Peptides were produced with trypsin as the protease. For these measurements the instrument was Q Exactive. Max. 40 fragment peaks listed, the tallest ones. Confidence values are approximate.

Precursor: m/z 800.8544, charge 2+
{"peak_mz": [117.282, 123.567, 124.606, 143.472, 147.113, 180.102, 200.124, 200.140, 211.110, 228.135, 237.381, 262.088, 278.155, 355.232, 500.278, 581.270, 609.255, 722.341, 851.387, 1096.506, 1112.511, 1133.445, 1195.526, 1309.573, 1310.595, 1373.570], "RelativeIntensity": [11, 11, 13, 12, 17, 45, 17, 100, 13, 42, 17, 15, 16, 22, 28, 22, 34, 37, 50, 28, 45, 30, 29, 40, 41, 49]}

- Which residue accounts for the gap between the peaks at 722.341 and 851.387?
  The step is 129.046; glutamate (E) has residue mass 129.043 and matches it.

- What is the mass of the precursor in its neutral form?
  1599.694 Da, from (m/z − 1.00728) × 2.

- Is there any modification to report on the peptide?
  Yes, it carries oxidation on M4.

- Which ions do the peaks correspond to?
  147.113 y1 | 278.155 y2 | 609.255 y5 | 722.341 y6 | 851.387 y7 | 1112.511 y9 | 1373.570 y11 | 228.135 b2 | 1195.526 y10-CH4SO | 1309.573 y11-CH4SO | 211.110 b2-NH3 | 200.140 a2 | 262.088 internal-NM[+15.9949]

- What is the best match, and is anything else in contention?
  1) NLNM[+15.9949]NFELSDEMK: 99%

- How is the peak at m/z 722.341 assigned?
  Peak at m/z 722.341, assigned y6: the last 6 residues (LSDEMK), charge 1+.

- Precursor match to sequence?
  The calculated value is m/z 800.8527, and the resulting error is +2.1 ppm.

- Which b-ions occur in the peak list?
  b2.